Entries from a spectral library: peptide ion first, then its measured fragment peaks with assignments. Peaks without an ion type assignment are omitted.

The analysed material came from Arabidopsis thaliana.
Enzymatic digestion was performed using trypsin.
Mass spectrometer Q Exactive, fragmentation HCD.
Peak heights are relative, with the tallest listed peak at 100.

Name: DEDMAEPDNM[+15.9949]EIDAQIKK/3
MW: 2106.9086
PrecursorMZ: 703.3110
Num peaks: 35
147.1120 14 y1
173.0914 6 internal-AE-CO
201.0864 10 internal-AE
203.0836 5 internal-MA
213.0863 5 internal-PD
217.0813 80 a2
219.0785 13 internal-DM-CO
242.1853 5 internal-IK
245.0759 66 b2
247.0735 20 internal-DM
275.2069 16 y2
318.1104 15 internal-DMA
327.1276 7 internal-PDN
342.0921 12 b3-H2O
360.1021 79 b3
388.2893 8 y3
447.1526 5 internal-EDMA
516.3497 5 y4
562.1794 5 b5
587.3840 20 y5
603.2074 5 internal-PDNM[+15.9949]E
603.3102 13 y10++
677.3517 26 y12-CH4SO++
700.3433 8 y12-H2O++
700.8438 13 y12-NH3++
709.3506 100 y12++
764.8665 18 y13-H2O++
809.3901 13 y14++
815.4974 11 y7
874.9121 6 y15++
944.5317 10 y8
1091.5688 5 y9
1320.6454 5 y11
1353.7003 8 y12-CH4SO
1417.6990 15 y12
Conf.: almost certain

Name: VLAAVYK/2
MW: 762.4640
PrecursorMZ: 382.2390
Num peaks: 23
72.0815 100 imm V
84.0813 7 imm K-NH3
86.0970 71 imm L/I
115.0868 2 internal-AA-CO
129.1023 11 y1-H2O
130.0864 4 y1-NH3
136.0755 6 imm Y
143.0813 1 internal-AA
147.1127 10 y1
185.1292 2 internal-LA
185.1647 71 a2
213.1595 23 b2
242.1496 14 internal-AAV
256.1654 3 internal-LAA
284.1970 2 b3
292.1657 3 y2-H2O
310.1758 21 y2
355.2336 2 b4
405.2114 2 internal-AAVY
409.2437 5 y3
480.2797 5 y4
551.3187 27 y5
664.4035 6 y6
Conf.: almost certain

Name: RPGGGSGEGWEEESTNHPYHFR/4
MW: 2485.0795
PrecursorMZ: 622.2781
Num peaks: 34
175.1190 17 y1
187.0708 7 internal-GE
216.0960 8 internal-TN
216.1134 12 internal-GW-CO
241.0814 14 internal-EE-H2O
244.1101 16 internal-GW
259.0921 9 internal-EE
322.1870 12 y2
360.1834 5 y5++
378.1759 11 b9++
428.7119 8 y6++
459.2466 13 y3
471.2150 15 b10++
512.2577 13 b6
535.7347 10 b11++
536.2529 12 y8++
569.2825 26 b7
579.7759 35 y9++
635.7893 11 y10-NH3++
644.2979 37 y10++
670.3297 15 a8
698.3231 48 b8
699.8151 19 y11-H2O++
700.3138 25 y11-H2O++ M+1
708.8187 54 y11++
719.3622 100 y5
727.3481 9 a9
737.3323 11 b9-H2O
755.3417 98 b9
764.3370 25 y12-H2O++
764.8326 38 y12-NH3++
773.3389 69 y12++
913.4221 16 a10
941.4193 27 b10
Conf.: almost certain

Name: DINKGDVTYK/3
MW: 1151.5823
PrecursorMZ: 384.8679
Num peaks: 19
84.0812 24 imm K-NH3
86.0968 36 imm L/I
88.0398 16 a1
129.1021 43 y1-H2O
130.0863 13 y1-NH3
136.0755 14 imm Y
147.1124 23 y1
201.1228 100 a2
229.1179 5 b2
310.1752 13 y2
397.2088 5 y7-NH3++
405.7214 8 y7++
411.2204 18 y3
415.1931 4 internal-NKGD
454.2287 9 b4-NH3
462.7418 18 y8++
510.2931 6 y4
643.3053 4 b6
682.3378 25 y6
Conf.: almost certain

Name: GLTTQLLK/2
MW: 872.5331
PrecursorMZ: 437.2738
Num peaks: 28
74.0608 7 imm T
84.0449 5 imm Q-NH3
84.0813 10 imm K-NH3
86.0970 65 imm L/I
101.0712 5 imm Q
129.1023 15 y1-H2O
130.0863 14 y1-NH3
143.1178 100 a2
147.1126 25 y1
171.1127 23 b2
185.0919 3 internal-TT-H2O
203.1021 2 internal-TT
230.1136 3 internal-TQ
242.1493 2 internal-QL
260.1968 7 y2
272.1607 3 b3
313.1482 3 internal-TTQ-H2O
331.1601 3 internal-TTQ
343.2188 3 y6-H2O++
373.2808 4 y3
399.7584 2 y7-H2O++
428.2680 7 prec-H2O++
444.2450 3 internal-LTTQ
484.3128 2 y4-NH3
501.3384 4 y4
596.3408 2 b6-H2O
602.3869 7 y5
703.4329 12 y6
Conf.: almost certain

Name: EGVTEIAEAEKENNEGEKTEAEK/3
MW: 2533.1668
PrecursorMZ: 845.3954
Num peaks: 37
187.0712 40 b2
213.0862 14 internal-TE-H2O
231.0976 26 internal-TE
258.1437 21 a3
276.1528 6 y2
286.1377 19 b3
344.1821 11 y6-H2O++
347.1903 15 y3
369.1754 31 b4-H2O
387.1864 6 b4
498.2190 30 b5-H2O
516.2292 14 b5
577.2828 6 y5
611.3019 14 b6-H2O
624.7814 4 y11++
629.3091 5 b6
705.3743 12 y6
750.3507 17 y20+++
753.3434 12 y13++
809.3633 6 y14-NH3++
817.8738 16 y14++
839.3889 28 prec-H2O+++
853.3934 24 y15++
891.4378 18 y8
908.9106 14 y16-H2O++
917.9189 31 y16++
944.9282 18 y17-NH3++
953.4338 100 y17++
1001.4711 6 y18-NH3++
1009.9797 53 y18++
1065.4991 5 y19-H2O++
1065.9937 13 y19-NH3++
1074.4996 30 y19++
1116.5175 6 y10-H2O
1125.0239 56 y20++
1248.5660 7 y11
1377.6152 5 y12
Conf.: almost certain